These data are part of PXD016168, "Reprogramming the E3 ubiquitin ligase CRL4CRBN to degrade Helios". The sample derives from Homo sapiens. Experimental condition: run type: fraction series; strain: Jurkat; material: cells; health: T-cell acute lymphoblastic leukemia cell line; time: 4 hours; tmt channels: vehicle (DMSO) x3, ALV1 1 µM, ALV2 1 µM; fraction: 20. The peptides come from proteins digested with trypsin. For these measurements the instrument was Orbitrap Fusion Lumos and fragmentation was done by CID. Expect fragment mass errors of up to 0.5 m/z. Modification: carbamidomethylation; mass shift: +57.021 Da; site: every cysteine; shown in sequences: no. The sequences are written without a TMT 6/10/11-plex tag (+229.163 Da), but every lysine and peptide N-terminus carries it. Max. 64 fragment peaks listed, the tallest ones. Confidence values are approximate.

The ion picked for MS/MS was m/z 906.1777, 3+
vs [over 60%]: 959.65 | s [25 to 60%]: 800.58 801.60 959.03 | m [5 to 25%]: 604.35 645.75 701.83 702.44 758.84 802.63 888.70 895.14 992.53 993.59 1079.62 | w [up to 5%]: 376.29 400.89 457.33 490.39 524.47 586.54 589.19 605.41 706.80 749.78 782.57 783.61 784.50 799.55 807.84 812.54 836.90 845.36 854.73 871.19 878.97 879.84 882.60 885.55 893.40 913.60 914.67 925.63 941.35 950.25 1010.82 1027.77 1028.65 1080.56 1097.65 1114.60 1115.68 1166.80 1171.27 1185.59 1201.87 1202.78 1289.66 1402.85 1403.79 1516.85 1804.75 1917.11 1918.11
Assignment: LSN[Deamidated]SSSSVSPLILSSNLPVNNK (probable)
Share of listed intensity explained: 54%
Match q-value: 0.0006
Species: Homo sapiens
Neutral mass: 2715.511 Da
Ions assigned: 376.29 (y1); 490.39 (y2); 604.35 (y3); 800.58 (y5); 400.89 (y5^2); 913.60 (y6); 457.33 (y6^2); 1027.77 (y7); 1114.60 (y8); 992.53 (b8); 1079.62 (b9); 1289.66 (b11); 645.75 (b11^2); 1402.85 (b12); 701.83 (b12^2); 758.84 (b13^2); 1917.11 (b17); 959.03 (b17^2); 1171.27 (b21^2); 782.57 (y5-H2O); 950.25 (b17-H2O^2); 605.41 (y3 13C); 801.60 (y5 13C); 993.59 (b8 13C); 1080.56 (b9 13C); 1115.68 (y8 13C); 1403.79 (b12 13C)